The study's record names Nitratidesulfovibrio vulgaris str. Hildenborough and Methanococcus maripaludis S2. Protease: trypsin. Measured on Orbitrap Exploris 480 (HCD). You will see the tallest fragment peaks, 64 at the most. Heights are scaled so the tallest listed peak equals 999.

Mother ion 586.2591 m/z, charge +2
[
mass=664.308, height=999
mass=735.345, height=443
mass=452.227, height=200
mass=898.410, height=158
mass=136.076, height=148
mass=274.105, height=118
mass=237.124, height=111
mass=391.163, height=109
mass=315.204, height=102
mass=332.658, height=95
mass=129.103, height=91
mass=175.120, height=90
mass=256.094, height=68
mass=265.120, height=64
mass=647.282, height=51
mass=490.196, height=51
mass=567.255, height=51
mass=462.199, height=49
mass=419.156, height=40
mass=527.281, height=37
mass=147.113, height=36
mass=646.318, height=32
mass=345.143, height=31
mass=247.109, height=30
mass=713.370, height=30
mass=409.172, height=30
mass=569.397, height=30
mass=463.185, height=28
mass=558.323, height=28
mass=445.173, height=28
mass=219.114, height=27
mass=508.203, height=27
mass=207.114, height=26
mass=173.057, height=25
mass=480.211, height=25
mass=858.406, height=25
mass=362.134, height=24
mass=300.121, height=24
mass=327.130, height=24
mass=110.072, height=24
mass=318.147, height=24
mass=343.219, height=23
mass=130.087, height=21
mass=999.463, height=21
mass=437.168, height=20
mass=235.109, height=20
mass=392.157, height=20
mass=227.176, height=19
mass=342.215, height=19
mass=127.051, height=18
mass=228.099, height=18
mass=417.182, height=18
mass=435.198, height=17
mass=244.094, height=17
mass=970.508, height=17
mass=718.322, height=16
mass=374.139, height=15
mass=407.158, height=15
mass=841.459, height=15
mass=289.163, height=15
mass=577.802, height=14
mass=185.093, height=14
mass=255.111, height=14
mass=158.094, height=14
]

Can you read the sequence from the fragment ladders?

The precursor at m/z 586.2591, charge 2+, has a neutral mass of 1170.504 Da.

The y-ion series, read from the C-terminus, with a start of 19.018 (water plus a proton):
y1 175.120: +156.102 = R
y2 289.163: +114.043 = N
y3 452.227: +163.064 = Y
y4 567.255: +115.028 = D
y5 664.308: +97.053 = P
y6 735.345: +71.037 = A
y7 898.410: +163.065 = Y
y8 999.463: +101.053 = T
Delta mass, final y ion to intact peptide (MH+): 172.05 = a mass that would fit D + G

Reading the b ions from the N-terminus, with a proton (1.007) as the start:
b2 173.057: +172.050 = a mass that would fit D + G
b3 274.105: +101.048 = T
b4 437.168: +163.063 = Y
b5 508.203: +71.035 = A

Partial sequence: [172.050 Da]TYAPDYNR.

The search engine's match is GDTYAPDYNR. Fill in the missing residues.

- GD: calculated 172.048, observed 172.050
The peptide's calculated mass is 1170.494 Da.

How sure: 99%
Ion assignments: 664.308 y5 | 735.345 y6 | 452.227 y3 | 898.410 y7 | 136.076 imm(Y) | 274.105 b3 | 237.124 internal-TY-CO | 332.658 y5++ | 175.120 y1 | 256.094 b3-H2O | 265.120 internal-TY | 647.282 y5-NH3 | 490.196 b5-H2O | 567.255 y4 | 419.156 b4-H2O | 247.109 internal-TY-H2O | 409.172 a4 | 508.203 b5 | 207.114 internal-YA-CO | 173.057 b2 | 480.211 a5 | 999.463 y8 | 437.168 b4 | 235.109 internal-YA | 435.198 y3-NH3 | 718.322 y6-NH3 | 289.163 y2 | 158.094 y1-NH3
Looks chimeric with: TTEKWPDPAK, charge 2, m/z 586.81; its peaks: 147.113 y1 | 315.204 y3 | 527.281 y5 | 713.370 y6 | 841.459 y7 | 858.406 b7 | 970.508 y8